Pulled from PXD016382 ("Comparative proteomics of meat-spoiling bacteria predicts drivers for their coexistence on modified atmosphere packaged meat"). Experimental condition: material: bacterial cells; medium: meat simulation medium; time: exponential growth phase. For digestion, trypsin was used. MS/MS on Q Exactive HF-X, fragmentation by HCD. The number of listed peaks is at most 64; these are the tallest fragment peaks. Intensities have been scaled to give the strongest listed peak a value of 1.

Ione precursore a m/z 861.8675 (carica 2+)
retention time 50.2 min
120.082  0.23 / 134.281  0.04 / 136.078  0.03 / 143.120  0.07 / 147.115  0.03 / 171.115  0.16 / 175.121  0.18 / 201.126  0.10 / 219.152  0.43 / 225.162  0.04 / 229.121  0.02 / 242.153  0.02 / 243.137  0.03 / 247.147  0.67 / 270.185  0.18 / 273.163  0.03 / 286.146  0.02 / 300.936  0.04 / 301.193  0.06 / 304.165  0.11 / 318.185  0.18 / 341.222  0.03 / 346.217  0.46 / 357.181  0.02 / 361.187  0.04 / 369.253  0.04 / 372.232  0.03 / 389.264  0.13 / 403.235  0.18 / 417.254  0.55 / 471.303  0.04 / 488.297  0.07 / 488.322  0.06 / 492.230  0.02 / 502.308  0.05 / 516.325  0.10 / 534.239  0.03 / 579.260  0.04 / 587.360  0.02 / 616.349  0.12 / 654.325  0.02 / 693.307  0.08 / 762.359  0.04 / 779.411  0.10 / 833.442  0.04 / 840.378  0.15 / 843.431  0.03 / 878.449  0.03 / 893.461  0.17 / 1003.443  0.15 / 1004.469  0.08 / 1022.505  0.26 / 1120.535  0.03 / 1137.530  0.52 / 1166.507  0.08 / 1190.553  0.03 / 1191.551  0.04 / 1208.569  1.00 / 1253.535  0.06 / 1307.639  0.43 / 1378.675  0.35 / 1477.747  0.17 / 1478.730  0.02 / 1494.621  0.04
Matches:
#1 DLN[-17.0265]GSSYYFNSMGER (0.70)
Peak identities: [(120.082, "immonium F"), (136.078, "immonium Y"), (175.121, "y1"), (201.126, "a2"), (229.121, "b2"), (304.165, "y2"), (361.187, "y3"), (492.230, "y4"), (579.260, "y5"), (693.307, "y6"), (840.378, "y7"), (1003.443, "y8"), (1166.507, "y9"), (1253.535, "y10"), (1494.621, "y13")]